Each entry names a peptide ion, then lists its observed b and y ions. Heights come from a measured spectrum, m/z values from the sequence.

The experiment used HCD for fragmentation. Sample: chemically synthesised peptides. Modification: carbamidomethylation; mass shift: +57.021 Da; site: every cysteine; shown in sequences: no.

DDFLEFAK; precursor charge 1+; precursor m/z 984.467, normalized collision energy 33
147.1128,15 "y1"
218.1499,21 "y2"
231.0612,12 "b2"
365.2183,53 "y3"
378.1296,100 "b3"
491.2137,36 "b4"
494.2609,27 "y4"
607.3450,11 "y5"
620.2562,32 "b5"
754.4134,12 "y6"
767.3246,6 "b6"
838.3618,2 "b7"
869.4404,4 "y7"

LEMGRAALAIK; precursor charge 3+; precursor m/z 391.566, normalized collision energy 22
147.1128,7 "y1"
243.1339,16 "b2"
260.1969,2 "y2"
331.2340,2 "y3"
400.2610,8 "y8²⁺"
465.7813,100 "y9²⁺"
530.3026,81 "y10²⁺"
913.4924,4 "b9"

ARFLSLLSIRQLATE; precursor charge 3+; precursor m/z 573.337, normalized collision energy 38
148.0604,100 "y1"
228.1455,12 "b2"
249.1081,81 "y2"
288.1686,2 "b5²⁺"
320.1452,3 "y3"
344.7107,1 "b6²⁺"
375.2139,6 "b3"
401.2527,1 "b7²⁺"
444.7687,4 "b8²⁺"
488.2980,6 "b4"
575.3300,36 "b5"
579.3613,62 "b10²⁺"
643.3906,71 "b11²⁺"
688.4141,64 "b6"
699.9326,60 "b12²⁺"
717.3890,10 "y6"
735.4512,61 "b13²⁺"
785.9750,9 "b14²⁺"
801.4981,14 "b7"
830.4730,5 "y7"
888.5302,11 "b8"
917.5051,23 "y8"
1001.6143,4 "b9"
1030.5891,3 "y9"

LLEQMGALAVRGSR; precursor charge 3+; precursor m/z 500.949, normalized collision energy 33
175.1190,3 "y1"
227.1754,17 "b2"
319.1725,2 "y3"
323.1932,2 "y6²⁺"
356.2180,2 "b3"
379.7352,4 "y7²⁺"
415.2538,3 "y8²⁺"
443.7645,35 "y9²⁺"
509.2847,37 "y10²⁺"
573.3140,43 "y11²⁺"
637.8353,100 "y12²⁺"
694.3774,21 "y13²⁺"

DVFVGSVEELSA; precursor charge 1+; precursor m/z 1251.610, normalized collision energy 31
215.1026,24 "b2"
362.1711,100 "b3"
461.2395,42 "b4"
518.2609,19 "b5"
605.2930,21 "b6"
704.3614,10 "b7"
833.4039,18 "b8"
962.4465,14 "b9"

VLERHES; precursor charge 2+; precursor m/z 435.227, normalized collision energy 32
106.0499,8 "y1"
213.1598,13 "b2"
318.1848,10 "b5²⁺"
372.1514,11 "y3"
382.7061,13 "b6²⁺"
385.6932,32 "y6²⁺"
498.3035,16 "b4"
528.2525,24 "y4"
635.3624,27 "b5"
657.2951,100 "y5"
770.3792,97 "y6"

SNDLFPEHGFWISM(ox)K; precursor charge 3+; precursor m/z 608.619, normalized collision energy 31
147.1128,12 "y1"
202.0822,45 "b2"
294.1482,10 "y2"
317.1092,66 "b3"
381.1802,26 "y3"
430.1932,6 "b4"
494.2643,9 "y4"
511.2498,39 "y8²⁺"
575.7711,7 "y9²⁺"
577.2617,2 "b5"
624.2975,100 "y10²⁺"
680.3436,8 "y5"
697.8317,53 "y11²⁺"
811.8872,15 "y13²⁺"
827.4120,5 "y6"
884.4335,20 "y7"
1021.4924,11 "y8"
1150.5350,4 "y9"
1247.5878,16 "y10"

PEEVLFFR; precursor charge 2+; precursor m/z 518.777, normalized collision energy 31
175.1190,26 "y1"
227.1026,57 "b2"
322.1874,8 "y2"
356.1452,37 "b3"
455.2137,16 "b4"
469.2558,23 "y3"
470.2504,8 "y7²⁺"
568.2977,4 "b5"
582.3398,45 "y4"
681.4083,42 "y5"
810.4509,100 "y6"
939.4935,75 "y7"

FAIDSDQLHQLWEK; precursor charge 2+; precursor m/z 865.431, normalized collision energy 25
147.1128,17 "y1"
219.1128,50 "b2"
276.1554,33 "y2"
447.2238,33 "b4"
462.2347,50 "y3"
575.3188,33 "y4"
642.3226,33 "y10²⁺"
649.2828,17 "b6"
699.8361,50 "y11²⁺"
703.3774,33 "y5"
756.3781,100 "y12²⁺"
791.8966,33 "y13²⁺"
792.3781,33 "b13²⁺"
840.4363,67 "y6"
953.5203,17 "y7"
1027.4844,33 "b9"
1081.5789,17 "y8"
1155.5430,33 "b10"
1196.6058,17 "y9"
1268.6270,50 "b11"
1283.6378,33 "y10"
1398.6648,67 "y11"
1454.7063,33 "b12"

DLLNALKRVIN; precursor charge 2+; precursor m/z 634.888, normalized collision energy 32
133.0608,13 "y1"
229.1183,100 "b2"
246.1448,9 "y2"
342.2024,28 "b3"
345.2133,2 "y3"
371.7503,1 "y6²⁺"
407.2689,7 "y7²⁺"
456.2453,12 "b4"
462.7849,15 "b8²⁺"
464.2903,44 "y8²⁺"
501.3144,26 "y4"
512.3191,38 "b9²⁺"
520.8324,72 "y9²⁺"
527.2824,29 "b5"
568.8611,32 "b10²⁺"
577.3744,30 "y10²⁺"
629.4093,41 "y5"
640.3665,4 "b6"
742.4934,42 "y6"
813.5305,46 "y7"
924.5625,4 "b8"
927.5734,76 "y8"
1023.6309,15 "b9"
1040.6575,20 "y9"
1136.7150,2 "b10"